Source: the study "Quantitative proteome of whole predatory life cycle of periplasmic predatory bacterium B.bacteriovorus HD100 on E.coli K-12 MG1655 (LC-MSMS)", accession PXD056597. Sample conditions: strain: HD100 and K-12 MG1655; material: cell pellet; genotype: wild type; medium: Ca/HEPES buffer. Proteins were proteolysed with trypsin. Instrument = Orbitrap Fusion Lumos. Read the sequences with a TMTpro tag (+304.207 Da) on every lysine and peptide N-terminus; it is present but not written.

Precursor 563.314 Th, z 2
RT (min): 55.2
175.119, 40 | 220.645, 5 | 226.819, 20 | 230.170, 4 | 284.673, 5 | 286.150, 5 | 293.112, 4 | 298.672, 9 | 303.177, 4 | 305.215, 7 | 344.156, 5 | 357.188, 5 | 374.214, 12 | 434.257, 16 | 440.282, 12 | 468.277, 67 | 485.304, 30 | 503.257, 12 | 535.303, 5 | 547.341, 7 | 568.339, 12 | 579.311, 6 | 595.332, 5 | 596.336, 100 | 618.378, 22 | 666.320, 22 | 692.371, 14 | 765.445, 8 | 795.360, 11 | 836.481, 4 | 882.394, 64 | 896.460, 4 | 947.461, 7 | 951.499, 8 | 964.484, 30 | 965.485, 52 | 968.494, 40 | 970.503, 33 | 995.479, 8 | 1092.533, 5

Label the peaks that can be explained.
y(1) +R 175.119, y(6) 692.371, b(1) +E 434.257, b(2) +L 547.341, b(3) +A 618.378, b(4) +F 765.445, b(5) +A 836.481, y(3)-NH3 344.156, whole tag 305.215

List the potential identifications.
- ELAFADR (almost certain, 98%)